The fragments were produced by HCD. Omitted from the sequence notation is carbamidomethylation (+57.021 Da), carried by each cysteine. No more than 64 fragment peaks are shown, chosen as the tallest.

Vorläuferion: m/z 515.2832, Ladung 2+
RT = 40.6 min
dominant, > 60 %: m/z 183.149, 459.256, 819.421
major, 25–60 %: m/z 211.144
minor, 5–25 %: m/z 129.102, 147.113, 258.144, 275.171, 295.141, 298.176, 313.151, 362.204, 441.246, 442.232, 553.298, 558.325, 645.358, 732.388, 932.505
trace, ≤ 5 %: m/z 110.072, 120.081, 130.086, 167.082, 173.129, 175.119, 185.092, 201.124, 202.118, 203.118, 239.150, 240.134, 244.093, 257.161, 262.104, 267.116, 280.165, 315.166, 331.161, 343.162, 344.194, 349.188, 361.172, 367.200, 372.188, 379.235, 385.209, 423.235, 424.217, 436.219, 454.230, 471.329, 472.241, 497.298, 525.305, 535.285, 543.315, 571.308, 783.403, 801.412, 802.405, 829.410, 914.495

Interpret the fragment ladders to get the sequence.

The precursor m/z of 515.2832 at charge 2+ translates to a neutral mass of 1028.552 Da.

y ions in order from the C-terminus, measured from water plus a proton (19.018):
y1 147.113: +128.095 = K
y2 275.171: +128.058 = Q
y3 362.204: +87.033 = S
y4 459.256: +97.052 = P
y5 558.325: +99.069 = V
y6 645.358: +87.033 = S
y7 732.388: +87.030 = S
y8 819.421: +87.033 = S
y9 932.505: +113.084 = L/I
From the end of the y ladder to the whole peptide (MH+): 97.05 = P

b ladder as read from the N-terminus, with a proton (1.007) as the base:
b2 211.144: +210.137 = tentatively L/I + P, order unknown
b3 298.176: +87.032 = S
b4 385.209: +87.033 = S
b5 472.241: +87.032 = S
b6 571.308: +99.067 = V

With a calculated mass of 1028.550 Da, PLSSSVPSQK is the matched peptide. The steps do not tell L from I, so the letters chosen there are not shown by the ladders.

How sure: 0.99
Identified fragments: 147.113 y1, 275.171 y2, 362.204 y3, 459.256 y4, 558.325 y5, 645.358 y6, 732.388 y7, 819.421 y8, 932.505 y9, 211.144 b2, 298.176 b3, 385.209 b4, 472.241 b5, 571.308 b6, 129.102 y1-H2O, 130.086 y1-NH3, 257.161 y2-H2O, 258.144 y2-NH3, 344.194 y3-H2O, 441.246 y4-H2O, 442.232 y4-NH3, 801.412 y8-H2O, 914.495 y9-H2O, 280.165 b3-H2O, 367.200 b4-H2O, 454.230 b5-H2O, 553.298 b6-H2O, 183.149 a2, 543.315 a6, 167.082 internal PS-H2O, 173.129 internal LS-CO, 185.092 internal PS, 201.124 internal LS, 244.093 internal SSS-H2O, 262.104 internal SSS, 295.141 internal PSQ-H2O, 313.151 internal PSQ, 361.172 internal SSSV